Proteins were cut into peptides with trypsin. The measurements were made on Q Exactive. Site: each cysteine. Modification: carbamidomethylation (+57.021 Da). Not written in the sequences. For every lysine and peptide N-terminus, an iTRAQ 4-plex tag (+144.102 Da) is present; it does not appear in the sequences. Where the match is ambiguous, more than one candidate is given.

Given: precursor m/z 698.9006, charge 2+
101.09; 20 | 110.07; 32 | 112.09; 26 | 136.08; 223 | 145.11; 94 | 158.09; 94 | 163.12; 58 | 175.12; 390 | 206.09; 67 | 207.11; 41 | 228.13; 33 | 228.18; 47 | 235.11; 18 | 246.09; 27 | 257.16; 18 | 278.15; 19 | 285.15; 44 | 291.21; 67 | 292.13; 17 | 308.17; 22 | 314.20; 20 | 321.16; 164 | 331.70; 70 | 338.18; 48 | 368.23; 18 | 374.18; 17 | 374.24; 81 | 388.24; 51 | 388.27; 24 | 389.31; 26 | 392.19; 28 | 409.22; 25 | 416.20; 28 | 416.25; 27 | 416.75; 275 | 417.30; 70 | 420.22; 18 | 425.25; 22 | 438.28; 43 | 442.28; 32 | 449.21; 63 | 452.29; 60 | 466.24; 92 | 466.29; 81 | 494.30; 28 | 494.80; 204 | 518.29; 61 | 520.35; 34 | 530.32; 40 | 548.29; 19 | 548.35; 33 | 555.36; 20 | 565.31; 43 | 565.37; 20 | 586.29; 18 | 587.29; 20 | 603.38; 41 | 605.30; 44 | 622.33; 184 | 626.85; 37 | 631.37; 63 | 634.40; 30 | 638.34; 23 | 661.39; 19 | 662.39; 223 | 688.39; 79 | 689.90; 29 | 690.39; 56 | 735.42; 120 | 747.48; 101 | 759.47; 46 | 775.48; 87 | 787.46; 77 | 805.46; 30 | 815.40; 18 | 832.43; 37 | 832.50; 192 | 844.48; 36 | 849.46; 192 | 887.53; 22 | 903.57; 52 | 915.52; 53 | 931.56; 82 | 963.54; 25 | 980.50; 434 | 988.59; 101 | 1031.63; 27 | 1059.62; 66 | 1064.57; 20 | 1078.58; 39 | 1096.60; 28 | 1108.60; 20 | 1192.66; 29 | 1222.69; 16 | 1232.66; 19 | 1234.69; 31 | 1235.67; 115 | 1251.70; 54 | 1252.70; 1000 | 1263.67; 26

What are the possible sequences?
1. KMNLGVGAYR: confident

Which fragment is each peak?
y9 at 980.50, y1 at 175.12, b5++ at 416.75, b3 at 662.39, immonium Y at 136.08, b7++ at 494.80, b5 at 832.50, y8 at 849.46, y6 at 622.33, y2-NH3 at 321.16, y7 at 735.42, a4 at 747.48, b7 at 988.59, intact tag at 145.11, y1-NH3 at 158.09, y4 at 466.24, b4 at 775.48, b6 at 931.56, b6++ at 466.29, b1 at 417.30, b8 at 1059.62, y4-NH3 at 449.21, p-NH3++ at 690.39, a6 at 903.57, y2 at 338.18, y6-NH3 at 605.30, internal NLG at 285.15, y5 at 565.31, internal AY-CO at 207.11, b8++ at 530.32, y8-NH3 at 832.43, a2 at 520.35, b2 at 548.35, internal NL at 228.13, a3 at 634.40, p-H2O++ at 689.90, y3-NH3 at 392.19, internal MNLG at 416.20, a8 at 1031.63, internal MN at 246.09, immonium R-NH3 at 112.09, a1 at 389.31, y3 at 409.22, y5-NH3 at 548.29, internal AY at 235.11, internal GAY at 292.13, b9 at 1222.69

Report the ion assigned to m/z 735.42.
That's y7 at m/z 735.42, in other words the last 7 residues (LGVGAYR), charge 1+.

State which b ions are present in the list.
b1, b2, b3, b4, b5, b6, b7, b8 and b9.

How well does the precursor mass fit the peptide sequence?
The theoretical m/z is 698.9023, which gives an error of -2.4 ppm.

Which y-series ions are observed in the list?
y1, y2, y3, y4, y5, y6, y7, y8 and y9.